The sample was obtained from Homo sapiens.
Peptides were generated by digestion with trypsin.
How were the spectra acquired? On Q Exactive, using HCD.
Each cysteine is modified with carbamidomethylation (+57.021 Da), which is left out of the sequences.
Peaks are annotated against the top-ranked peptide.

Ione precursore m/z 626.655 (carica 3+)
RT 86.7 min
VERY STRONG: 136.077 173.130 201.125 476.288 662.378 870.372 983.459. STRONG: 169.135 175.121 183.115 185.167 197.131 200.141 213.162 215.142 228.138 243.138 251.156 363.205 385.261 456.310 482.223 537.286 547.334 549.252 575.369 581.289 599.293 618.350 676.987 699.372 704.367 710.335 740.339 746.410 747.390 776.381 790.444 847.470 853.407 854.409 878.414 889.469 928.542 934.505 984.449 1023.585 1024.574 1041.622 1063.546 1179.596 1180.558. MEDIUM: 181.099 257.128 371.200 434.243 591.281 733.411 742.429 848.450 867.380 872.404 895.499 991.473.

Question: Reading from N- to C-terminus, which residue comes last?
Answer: R = arginine.

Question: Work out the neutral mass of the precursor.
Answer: Taking the proton mass 1.00728 off the m/z and then multiplying by 3 gives 1876.943 Da.

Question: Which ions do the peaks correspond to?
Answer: y1+ +R (175.12), y3+ +FC (482.22), y4+ +V (581.29), y5+ +E (710.34), y6+ +C (870.37), y7+ +L (983.46), b2+ +TV (201.13), b6+ (699.37), b8+ +PV (895.50), b2-H2O+ (183.12), a2+ (173.13), int PVLCE (599.29)

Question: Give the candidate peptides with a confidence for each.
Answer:
1. TVIEQQPVLCEVFCR, near certain, 99%
Probably co-isolated: IGLADYALESGGASVISTR/3 at m/z 627.34, with y3+ (363.21), y4+ (476.29), b7+ (704.37), y8+ (790.44), y9+ (847.47), y10+ (934.51), y11+ (1063.55)